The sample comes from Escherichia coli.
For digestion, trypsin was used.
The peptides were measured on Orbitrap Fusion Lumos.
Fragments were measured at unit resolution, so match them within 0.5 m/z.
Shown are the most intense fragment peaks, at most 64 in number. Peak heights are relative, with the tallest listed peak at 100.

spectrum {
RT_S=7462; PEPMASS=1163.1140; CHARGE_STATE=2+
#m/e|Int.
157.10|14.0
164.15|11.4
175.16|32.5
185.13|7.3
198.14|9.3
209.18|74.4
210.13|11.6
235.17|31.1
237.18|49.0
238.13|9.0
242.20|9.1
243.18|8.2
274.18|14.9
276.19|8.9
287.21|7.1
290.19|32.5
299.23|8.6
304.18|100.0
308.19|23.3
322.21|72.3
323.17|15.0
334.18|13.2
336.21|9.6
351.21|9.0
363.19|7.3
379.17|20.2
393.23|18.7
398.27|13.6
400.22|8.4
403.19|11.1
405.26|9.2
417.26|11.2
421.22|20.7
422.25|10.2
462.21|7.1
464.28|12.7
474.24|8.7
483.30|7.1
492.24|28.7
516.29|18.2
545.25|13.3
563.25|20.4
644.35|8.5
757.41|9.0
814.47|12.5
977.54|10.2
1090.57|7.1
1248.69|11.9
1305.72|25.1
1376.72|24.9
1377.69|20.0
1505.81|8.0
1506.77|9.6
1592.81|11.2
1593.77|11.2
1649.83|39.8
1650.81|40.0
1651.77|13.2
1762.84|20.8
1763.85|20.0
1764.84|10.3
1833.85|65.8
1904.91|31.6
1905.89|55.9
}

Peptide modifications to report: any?
No reportable modification.

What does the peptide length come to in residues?
23 amino acid residues.

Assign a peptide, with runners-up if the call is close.
SPHVAALGSEAGGTLYGLQVLER
Posterior probability: 99%

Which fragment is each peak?
175.16 y1
304.18 y2
417.26 y3
516.29 y4
644.35 y5
757.41 y6
814.47 y7
977.54 y8
1090.57 y9
1248.69 y11
1305.72 y12
1376.72 y13
1505.81 y14
1592.81 y15
1649.83 y16
1762.84 y17
1833.85 y18
1904.91 y19
185.13 b2
322.21 b3
421.22 b4
492.24 b5
563.25 b6
287.21 y2-NH3
400.22 y3-NH3
403.19 b4-H2O
474.24 b5-H2O
545.25 b6-H2O
393.23 a4
464.28 a5
157.10 a2 or y1-H2O
1377.69 y13 isotope
1593.77 y15 isotope
1650.81 y16 isotope
1763.85 y17 isotope